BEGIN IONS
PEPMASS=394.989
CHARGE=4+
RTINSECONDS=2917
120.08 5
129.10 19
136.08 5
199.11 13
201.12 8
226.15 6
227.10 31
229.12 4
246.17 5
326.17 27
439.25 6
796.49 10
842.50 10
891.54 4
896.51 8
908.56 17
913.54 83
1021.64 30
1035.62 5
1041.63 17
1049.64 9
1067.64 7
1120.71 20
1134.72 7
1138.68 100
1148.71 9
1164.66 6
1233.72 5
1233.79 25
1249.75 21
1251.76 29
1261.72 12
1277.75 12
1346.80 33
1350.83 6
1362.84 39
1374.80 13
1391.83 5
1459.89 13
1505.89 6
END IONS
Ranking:
- PEVLPKPRMRGLLA 99%
Formula: C71H125N21O17S; Intensity explained: 58%; Bonds covered: 7 of 13; Neutral mass: 1575.927 Da; Order not shown by the fragments: P1-E2, P7-G11, L13-A14
Peak identities: 913.54 = y8, 1041.63 = y9, 1138.68 = y10, 1251.76 = y11, 1350.83 = y12, 227.10 = b2, 326.17 = b3, 439.25 = b4, 1261.72 = b11, 1374.80 = b12, 896.51 = y8-NH3, 199.11 = a2, 1233.72 = a11, 1346.80 = a12, 201.12 = int EV-CO, 226.15 = int PK, 229.12 = int EV

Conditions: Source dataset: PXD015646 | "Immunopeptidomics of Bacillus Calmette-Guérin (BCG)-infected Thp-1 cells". Conditions of this sample: organism: Homo sapiens infected with Mycobacterium bovis BCG; strain: THP-1; material: macrophage-like cells (PMA-differentiated); treatment: infection with BCG-GFP; extract: HLA class I-bound peptides (W6/32 immunoprecipitation); fraction: pooled even HPLC fractions. No protease was used to prepare these peptides. Spectra were acquired on Orbitrap Fusion Lumos.